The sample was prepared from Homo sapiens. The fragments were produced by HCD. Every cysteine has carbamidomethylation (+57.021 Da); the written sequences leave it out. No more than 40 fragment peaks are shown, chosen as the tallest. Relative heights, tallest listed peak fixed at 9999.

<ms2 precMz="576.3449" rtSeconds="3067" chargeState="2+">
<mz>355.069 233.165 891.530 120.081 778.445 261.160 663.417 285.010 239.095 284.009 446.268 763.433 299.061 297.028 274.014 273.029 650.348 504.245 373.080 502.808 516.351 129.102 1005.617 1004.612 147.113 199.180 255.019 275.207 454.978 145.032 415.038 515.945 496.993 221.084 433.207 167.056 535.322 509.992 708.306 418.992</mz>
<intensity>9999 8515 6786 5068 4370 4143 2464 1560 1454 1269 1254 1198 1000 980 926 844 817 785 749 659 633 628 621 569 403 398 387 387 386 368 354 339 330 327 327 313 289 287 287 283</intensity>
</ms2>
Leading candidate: FLIDFGLAKK [secure]
PTMs: none; Elemental formula: C57H90N12O13; Calculated monoisotopic mass: 1150.6750 Da; Precursor mass error: +0.2 ppm; Explained intensity: 59%; Cleavages seen: 7 of 9; Residues the ladder does not order: G6-A8
What each peak is: 120.081 -> F immonium; 129.102 -> y1-H2O; 147.113 -> y1; 233.165 -> a2; 261.160 -> b2; 275.207 -> y2; 433.207 -> internal-IDFG; 446.268 -> y8++; 502.808 -> y9++; 516.351 -> y5; 663.417 -> y6; 778.445 -> y7; 891.530 -> y8; 1004.612 -> y9; 1005.617 -> y9 isotope